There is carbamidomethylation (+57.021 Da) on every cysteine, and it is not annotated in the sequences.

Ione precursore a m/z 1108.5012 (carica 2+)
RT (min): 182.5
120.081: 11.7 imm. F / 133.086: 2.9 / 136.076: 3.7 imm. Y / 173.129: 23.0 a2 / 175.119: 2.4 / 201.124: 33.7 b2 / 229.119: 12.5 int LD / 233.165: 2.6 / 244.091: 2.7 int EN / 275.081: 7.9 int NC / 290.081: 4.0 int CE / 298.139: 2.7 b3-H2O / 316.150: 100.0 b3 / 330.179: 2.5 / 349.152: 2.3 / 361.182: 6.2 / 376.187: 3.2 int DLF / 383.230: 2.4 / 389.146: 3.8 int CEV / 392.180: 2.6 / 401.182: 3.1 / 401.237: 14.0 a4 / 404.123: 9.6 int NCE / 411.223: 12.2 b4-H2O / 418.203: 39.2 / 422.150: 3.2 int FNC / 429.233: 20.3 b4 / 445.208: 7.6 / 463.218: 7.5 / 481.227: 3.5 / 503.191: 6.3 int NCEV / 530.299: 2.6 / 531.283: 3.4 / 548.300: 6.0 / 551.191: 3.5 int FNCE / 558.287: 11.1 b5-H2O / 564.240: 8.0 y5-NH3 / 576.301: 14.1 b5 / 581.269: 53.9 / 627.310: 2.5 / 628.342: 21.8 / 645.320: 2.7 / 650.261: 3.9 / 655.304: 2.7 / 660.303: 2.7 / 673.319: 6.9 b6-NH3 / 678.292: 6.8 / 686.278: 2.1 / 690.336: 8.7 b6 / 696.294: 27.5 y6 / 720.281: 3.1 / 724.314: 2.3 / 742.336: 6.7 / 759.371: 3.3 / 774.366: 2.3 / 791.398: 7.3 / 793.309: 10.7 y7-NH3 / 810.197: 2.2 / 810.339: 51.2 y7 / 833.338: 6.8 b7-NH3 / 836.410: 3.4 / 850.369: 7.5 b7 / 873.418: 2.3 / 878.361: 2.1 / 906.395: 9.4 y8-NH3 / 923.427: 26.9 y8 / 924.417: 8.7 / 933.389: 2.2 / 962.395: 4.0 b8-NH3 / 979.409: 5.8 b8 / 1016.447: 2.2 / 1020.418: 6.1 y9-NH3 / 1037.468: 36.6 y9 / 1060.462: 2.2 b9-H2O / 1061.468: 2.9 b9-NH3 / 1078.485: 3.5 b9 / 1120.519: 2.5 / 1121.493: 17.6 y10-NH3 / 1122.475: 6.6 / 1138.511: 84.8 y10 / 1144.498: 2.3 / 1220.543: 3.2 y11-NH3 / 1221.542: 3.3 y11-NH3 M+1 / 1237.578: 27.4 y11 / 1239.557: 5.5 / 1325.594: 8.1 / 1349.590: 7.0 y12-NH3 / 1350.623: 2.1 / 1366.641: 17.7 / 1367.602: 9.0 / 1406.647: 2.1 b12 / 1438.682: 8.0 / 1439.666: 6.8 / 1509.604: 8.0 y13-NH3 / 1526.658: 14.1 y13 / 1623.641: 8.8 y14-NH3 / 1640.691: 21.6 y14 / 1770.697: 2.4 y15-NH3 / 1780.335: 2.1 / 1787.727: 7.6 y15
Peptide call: SLDLFNCEVTNLNDYGENV, 0.98
Calculated mass: 2214.9739 Da; Error: +6.3 ppm; Matched intensity: 70%; Protein: Putative uncharacterized protein ANP32CP (ANP32CP, O43423); Location: 113-131; Species: Homo sapiens

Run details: The biological material was derived from Homo sapiens. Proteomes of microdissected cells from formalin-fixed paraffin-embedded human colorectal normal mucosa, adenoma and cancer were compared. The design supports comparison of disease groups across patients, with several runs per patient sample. Sample conditions: material: colorectal tissue, microdissected cells (FFPE); clinical group: cancer. Ions fragmented via HCD.